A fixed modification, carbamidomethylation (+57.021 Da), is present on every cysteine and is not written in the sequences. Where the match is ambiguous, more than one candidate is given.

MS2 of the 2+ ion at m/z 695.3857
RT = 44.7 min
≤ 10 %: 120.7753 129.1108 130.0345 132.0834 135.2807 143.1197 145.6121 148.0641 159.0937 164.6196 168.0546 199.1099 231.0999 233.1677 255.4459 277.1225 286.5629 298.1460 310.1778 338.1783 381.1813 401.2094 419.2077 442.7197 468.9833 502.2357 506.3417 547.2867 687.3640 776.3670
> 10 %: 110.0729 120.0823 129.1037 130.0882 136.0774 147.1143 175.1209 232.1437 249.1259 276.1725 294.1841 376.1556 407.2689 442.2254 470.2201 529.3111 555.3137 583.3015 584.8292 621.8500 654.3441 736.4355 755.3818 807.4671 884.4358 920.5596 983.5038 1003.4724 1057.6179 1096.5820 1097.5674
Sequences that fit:
1) FGQHLATEVIFK: 0.99
PTMs: none
Calculated mass: 1388.7452 Da
Explained intensity: 77%
Bonds covered: 10 of 11
Protein: Torsin-1B (TOR1B, O14657)
Location: 77-88
What each peak is: y2 at 294.1841 | imm. F at 120.0823 | b9 at 983.5038 | y1-H2O at 129.1037 | y7 at 807.4671 | y1 at 147.1143 | y9^2 at 529.3111 | y8 at 920.5596 | imm. H at 110.0729 | b10 at 1096.5820 | b5 at 583.3015 | y1-NH3 at 130.0882 | b6 at 654.3441 | b8 at 884.4358 | a4 at 442.2254 | b4 at 470.2201 | y9 at 1057.6179 | y10-NH3^2 at 584.8292 | b7 at 755.3818 | y6 at 736.4355 | y2-H2O at 276.1725 | y3 at 407.2689 | y11^2 at 621.8500 | y4 at 506.3417 | b8^2 at 442.7197 | int ATEV at 401.2094 | int TE at 231.0999

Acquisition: The sample analysed here came from Homo sapiens. Fragmentation used: HCD.